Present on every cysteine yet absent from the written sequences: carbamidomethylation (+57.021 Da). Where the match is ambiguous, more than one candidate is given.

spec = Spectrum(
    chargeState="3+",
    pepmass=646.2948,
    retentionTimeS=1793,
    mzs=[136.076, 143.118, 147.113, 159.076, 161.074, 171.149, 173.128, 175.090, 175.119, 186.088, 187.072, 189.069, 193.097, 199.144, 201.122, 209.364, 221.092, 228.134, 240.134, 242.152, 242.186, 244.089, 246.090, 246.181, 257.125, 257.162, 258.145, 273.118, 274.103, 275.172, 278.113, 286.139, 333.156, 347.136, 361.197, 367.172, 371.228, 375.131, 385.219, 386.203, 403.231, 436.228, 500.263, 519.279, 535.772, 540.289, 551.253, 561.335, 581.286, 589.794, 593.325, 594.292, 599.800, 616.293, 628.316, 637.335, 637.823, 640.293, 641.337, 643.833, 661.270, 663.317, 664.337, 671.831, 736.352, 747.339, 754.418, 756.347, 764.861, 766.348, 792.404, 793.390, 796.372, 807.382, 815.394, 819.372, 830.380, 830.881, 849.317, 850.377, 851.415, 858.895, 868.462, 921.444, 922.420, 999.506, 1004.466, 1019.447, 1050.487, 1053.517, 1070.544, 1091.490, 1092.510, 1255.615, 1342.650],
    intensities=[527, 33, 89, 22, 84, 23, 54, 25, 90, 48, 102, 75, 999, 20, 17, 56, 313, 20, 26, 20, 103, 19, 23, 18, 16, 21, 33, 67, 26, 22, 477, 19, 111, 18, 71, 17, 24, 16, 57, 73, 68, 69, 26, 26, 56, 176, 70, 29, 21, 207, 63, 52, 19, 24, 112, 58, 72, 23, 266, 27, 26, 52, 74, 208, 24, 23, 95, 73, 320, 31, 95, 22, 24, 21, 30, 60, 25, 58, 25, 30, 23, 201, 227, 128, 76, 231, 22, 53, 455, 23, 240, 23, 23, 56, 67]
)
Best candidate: GYGMGESGQAMNITHQQK (prob. 0.99)
Chemical formula: C79H125N25O28S2
Explained intensity: 68%
Cleavages seen: 16 of 17
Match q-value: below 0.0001
Precursor neutral mass: 1935.863 Da
Peaks accounted for: 193.10 -> a2, 136.08 -> immonium Y, 278.11 -> b3, 764.86 -> y14^2, 221.09 -> b2, 641.34 -> y5, 1070.54 -> y9, 999.51 -> y8, 868.46 -> y7, 671.83 -> y12^2, 858.90 -> y16^2, 540.29 -> y4, 628.32 -> y11^2, 187.07 -> int. GE, 754.42 -> y6, 147.11 -> y1, 161.07 -> int. GM-CO, 189.07 -> int. GM, 386.20 -> y3-NH3, 756.35 -> y14-NH3^2, 403.23 -> y3, 273.12 -> int. SGQ, 1342.65 -> y12, 385.22 -> y3-H2O, 1255.62 -> y11, 535.77 -> y9^2, 663.32 -> y12-NH3^2, 186.09 -> int. GQ, 258.15 -> y2-NH3, 850.38 -> y16-NH3^2, 500.26 -> y8^2, 274.10 -> int. GES, 830.38 -> y15^2, 849.32 -> b9-H2O, 736.35 -> y13^2, 640.29 -> precursor-H2O^3, 246.09 -> int. MN, 1053.52 -> y9-NH3, 275.17 -> y2, 159.08 -> int. GE-CO, 257.16 -> y2-H2O, 228.13 -> int. NI, 599.80 -> y10^2, 367.17 -> int. THQ, 257.13 -> int. QQ, 375.13 -> int. GMGE

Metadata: Source species: Burkholderia sp. H5.7(2011). Sample conditions: strain: SRS-46; genome: SAMN08567954; material: cells; treatment: uranyl nitrate; dose: 1000 µM uranium; time: 1 day; medium: 4 M medium with 0.04% yeast extract. Digestion enzyme: trypsin. Spectra were acquired on Q Exactive.